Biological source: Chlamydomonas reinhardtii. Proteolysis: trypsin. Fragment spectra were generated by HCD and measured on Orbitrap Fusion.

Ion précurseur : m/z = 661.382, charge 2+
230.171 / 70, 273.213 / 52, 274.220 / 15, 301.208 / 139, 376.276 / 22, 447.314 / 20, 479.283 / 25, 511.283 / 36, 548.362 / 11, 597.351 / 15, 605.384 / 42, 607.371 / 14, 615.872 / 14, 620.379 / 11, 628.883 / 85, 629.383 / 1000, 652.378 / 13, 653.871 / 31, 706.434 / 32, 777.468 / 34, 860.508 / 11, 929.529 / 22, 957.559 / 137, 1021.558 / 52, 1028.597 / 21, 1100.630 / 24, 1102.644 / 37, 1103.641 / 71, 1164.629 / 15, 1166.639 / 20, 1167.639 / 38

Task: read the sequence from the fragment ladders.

For the precursor at m/z 661.382 in charge state 2+, the neutral mass is 1320.749 Da.

y ions in order from the C-terminus, measured from water plus a proton (19.018):
y1 376.276: +357.258 = K(+229.16)
y2 447.314: +71.038 = A
y3 548.362: +101.048 = T
y4 605.384: +57.022 = G
y5 706.434: +101.050 = T
y6 777.468: +71.034 = A
y8 1021.558: +244.090 = maybe M(+15.99) + P; order not shown
Last y ion to MH+: 300.20 = A with the terminal +229.16

So far the sequence reads [+229.1629]-A[244.090 Da]ATGTAK[+229.1629], with masses in place of the unread parts.

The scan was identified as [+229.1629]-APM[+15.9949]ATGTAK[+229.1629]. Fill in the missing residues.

244.090: PM[+15.9949], 244.088 by calculation
Total: 1320.748 Da calculated, 1320.749 Da from the precursor.

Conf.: probable, 95%
Matched peaks: 629.383 [prec-CH4SO 2+] | 301.208 [b1] | 957.559 [y8-CH4SO] | 230.171 [intact tag] | 273.213 [a1] | 1021.558 [y8] | 605.384 [y4] | 511.283 [y8 2+] | 777.468 [y6] | 706.434 [y5] | 479.283 [y8-CH4SO 2+] | 376.276 [y1] | 447.314 [y2] | 652.378 [prec-H2O 2+] | 548.362 [y3] | 860.508 [y7-CH4SO]